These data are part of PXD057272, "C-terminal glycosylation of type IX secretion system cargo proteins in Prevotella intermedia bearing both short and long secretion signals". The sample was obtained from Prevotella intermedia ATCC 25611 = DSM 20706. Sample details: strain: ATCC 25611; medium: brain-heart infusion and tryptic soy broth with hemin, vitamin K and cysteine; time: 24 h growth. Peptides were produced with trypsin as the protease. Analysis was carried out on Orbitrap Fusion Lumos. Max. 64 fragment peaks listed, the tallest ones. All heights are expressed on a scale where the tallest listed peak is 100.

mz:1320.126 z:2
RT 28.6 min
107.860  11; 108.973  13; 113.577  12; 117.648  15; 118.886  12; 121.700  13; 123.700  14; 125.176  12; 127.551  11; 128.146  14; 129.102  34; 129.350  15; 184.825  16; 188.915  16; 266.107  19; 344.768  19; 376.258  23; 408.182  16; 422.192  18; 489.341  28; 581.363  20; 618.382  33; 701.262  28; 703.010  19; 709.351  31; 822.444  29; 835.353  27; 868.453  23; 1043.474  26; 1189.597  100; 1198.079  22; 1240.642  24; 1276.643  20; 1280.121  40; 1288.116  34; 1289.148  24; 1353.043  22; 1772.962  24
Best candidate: YANDNKENIM(ox)LQPEETDEIKTK
Confidence in the match: 60%
Measured neutral mass: 2638.237 Da
Interpreted peaks: 1189.597 -> y10; 129.102 -> y1-H2O; 618.382 -> y5; 489.341 -> y4; 701.262 -> internal-PEETDE; 835.353 -> b7; 376.258 -> y3